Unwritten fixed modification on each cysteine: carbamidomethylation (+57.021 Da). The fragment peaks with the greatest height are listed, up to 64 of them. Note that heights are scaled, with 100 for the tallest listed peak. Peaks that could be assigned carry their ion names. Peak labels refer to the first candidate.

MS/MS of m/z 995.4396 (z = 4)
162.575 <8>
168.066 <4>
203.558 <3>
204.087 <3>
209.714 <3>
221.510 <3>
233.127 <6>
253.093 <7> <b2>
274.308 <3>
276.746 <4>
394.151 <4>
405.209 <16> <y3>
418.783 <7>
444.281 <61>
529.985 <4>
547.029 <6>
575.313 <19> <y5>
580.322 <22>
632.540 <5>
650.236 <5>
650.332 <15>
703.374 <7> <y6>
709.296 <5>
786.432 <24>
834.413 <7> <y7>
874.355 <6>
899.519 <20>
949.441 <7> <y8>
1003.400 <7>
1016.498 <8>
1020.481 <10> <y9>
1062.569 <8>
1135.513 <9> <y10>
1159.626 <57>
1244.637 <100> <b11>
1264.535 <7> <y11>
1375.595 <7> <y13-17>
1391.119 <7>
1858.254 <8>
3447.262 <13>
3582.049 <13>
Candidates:
#1 DHTLPYPAHLVPPPPAS(+79.97)DDDELEGAEDADMQGLTER (confidence 0.85)
Modifications: phosphorylation on S17; Mass error: -0.2 ppm; Share of listed intensity explained: 36%; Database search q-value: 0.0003; Protein match: Serine/threonine-protein kinase (prkd2, A0A6P6R101); Neutral mass: 3977.729 Da; Stretches of unproven order: D1-H2, T3-V11, P12-A25, G32-L33, T34-R36

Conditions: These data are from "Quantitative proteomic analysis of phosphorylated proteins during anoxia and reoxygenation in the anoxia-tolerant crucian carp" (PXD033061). The sample analysed here came from Carassius carassius. Experimental condition: material: brain; extract: phosphopeptides (TiO2 enrichment). Protein cleavage by trypsin. Instrument of acquisition: Q Exactive.